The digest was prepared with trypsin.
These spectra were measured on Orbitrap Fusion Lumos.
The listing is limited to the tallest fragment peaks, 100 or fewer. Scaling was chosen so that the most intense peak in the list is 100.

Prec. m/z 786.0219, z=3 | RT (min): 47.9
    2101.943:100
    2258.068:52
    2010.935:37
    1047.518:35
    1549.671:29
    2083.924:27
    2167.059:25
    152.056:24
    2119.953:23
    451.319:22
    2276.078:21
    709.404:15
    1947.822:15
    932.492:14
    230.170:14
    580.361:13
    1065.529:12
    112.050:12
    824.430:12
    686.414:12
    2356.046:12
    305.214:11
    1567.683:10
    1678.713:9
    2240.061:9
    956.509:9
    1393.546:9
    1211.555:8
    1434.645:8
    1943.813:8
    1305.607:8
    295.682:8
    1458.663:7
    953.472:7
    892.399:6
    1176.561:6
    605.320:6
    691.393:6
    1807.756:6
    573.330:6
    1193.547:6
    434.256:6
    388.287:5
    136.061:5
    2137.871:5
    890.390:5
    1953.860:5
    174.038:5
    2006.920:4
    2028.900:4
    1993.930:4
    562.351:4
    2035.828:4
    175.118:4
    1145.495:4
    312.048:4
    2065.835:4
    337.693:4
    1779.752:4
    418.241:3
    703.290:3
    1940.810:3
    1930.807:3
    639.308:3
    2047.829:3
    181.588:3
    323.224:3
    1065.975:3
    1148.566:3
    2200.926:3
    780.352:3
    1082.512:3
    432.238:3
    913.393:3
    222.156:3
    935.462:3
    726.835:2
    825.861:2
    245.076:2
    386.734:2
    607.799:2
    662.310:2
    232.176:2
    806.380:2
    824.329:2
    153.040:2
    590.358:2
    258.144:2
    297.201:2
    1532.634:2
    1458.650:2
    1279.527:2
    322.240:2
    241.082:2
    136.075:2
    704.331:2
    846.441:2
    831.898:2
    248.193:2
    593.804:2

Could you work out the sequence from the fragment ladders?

A precursor at m/z 786.0219 with charge 3+ means a neutral mass of 2355.044 Da.

y ladder, read from the C-terminal end, beginning with water plus a proton (19.018):
y1 451.319: +432.301 = K(+304.21)
y2 580.361: +129.042 = E
y3 709.404: +129.043 = E
y4 824.430: +115.026 = D
y5 953.472: +129.042 = E
y6 1082.512: +129.040 = E
y7 1211.555: +129.043 = E
Whole peptide (MH+) minus the last y ion: 1144.50 = a stretch that the mass alone does not identify

b ladder (N-terminus first), start = proton (1.007):
b1 434.256: +433.249 = E with the terminal +304.21
b2 590.358: +156.102 = R
b ion 1145.495: +555.137 = a stretch that the mass alone does not identify
b ion 1532.634: +387.139 = a stretch that the mass alone does not identify

The steps fix [+304.2071]-ER[gap 555.137]EEEDEEK[+304.2071], where a mass stands for residues that they leave open.

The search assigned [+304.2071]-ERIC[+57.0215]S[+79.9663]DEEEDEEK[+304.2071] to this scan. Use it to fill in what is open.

555.137: IC[+57.0215]S[+79.9663]D, 555.140 by calculation
Peptide mass: 2355.043 Da (calculated).

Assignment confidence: very high
Assignments:
1047.518,b_6-H3PO4
1549.671,b_10-H3PO4
451.319,y_1
709.404,y_3
932.492,b_5-H3PO4
580.361,y_2
824.430,y_4
686.414,b_3-NH3
2356.046,p
305.214,tag ion
1678.713,b_11-H3PO4
1211.555,y_7
1434.645,b_9-H3PO4
1305.607,b_8-H3PO4
295.682,b_2++
953.472,y_5
1176.561,b_7-H3PO4
691.393,y_3-H2O
1807.756,b_12-H3PO4
573.330,b_2-NH3
1193.547,y_7-H2O
434.256,b_1
562.351,y_2-H2O
1145.495,b_6
1082.512,y_6
432.238,b_4++
935.462,y_5-H2O
824.329,b_10++
590.358,b_2
1532.634,b_9
846.441,b_4-NH3